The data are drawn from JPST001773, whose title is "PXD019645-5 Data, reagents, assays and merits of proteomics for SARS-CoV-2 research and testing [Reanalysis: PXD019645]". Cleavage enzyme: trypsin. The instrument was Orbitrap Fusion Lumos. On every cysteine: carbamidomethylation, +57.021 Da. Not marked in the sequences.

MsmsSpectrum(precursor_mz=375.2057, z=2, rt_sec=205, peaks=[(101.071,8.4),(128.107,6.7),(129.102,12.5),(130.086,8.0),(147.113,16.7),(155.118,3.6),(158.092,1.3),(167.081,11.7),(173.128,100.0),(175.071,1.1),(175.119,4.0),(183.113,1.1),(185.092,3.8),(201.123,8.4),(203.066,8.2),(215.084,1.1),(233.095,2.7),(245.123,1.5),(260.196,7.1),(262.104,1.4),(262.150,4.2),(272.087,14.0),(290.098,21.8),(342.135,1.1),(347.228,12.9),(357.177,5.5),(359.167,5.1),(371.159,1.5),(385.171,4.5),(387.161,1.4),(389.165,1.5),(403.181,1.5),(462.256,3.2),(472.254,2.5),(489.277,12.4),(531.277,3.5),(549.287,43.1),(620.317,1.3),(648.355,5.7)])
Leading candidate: TVSDSIK
Probability: 0.90
Also possible: TVSDSLK (prob. 0.05)
Mass alone cannot separate the I and L versions.
Chemical formula: C31H56N8O13
Monoisotopic mass: 748.3967 Da
Precursor error: +0.2 ppm
Intensity explained: 77%
Cleavages seen: 6 of 6
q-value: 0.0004
Stretches of unproven order: none
Peak identities for the first candidate: 129.10: y1-H2O+ | 130.09: y1-NH3+ | 147.11: y1+ | 173.13: a2+ | 175.07: internal-SD-CO | 183.11: b2-H2O+ | 201.12: b2+ | 203.07: internal-SD | 260.20: y2+ | 272.09: internal-SDS-H2O | 290.10: internal-SDS | 347.23: y3+ | 385.17: b4-H2O+ | 389.17: internal-VSDS | 403.18: b4+ | 462.26: y4+ | 531.28: y5-H2O+ | 549.29: y5+ | 648.36: y6+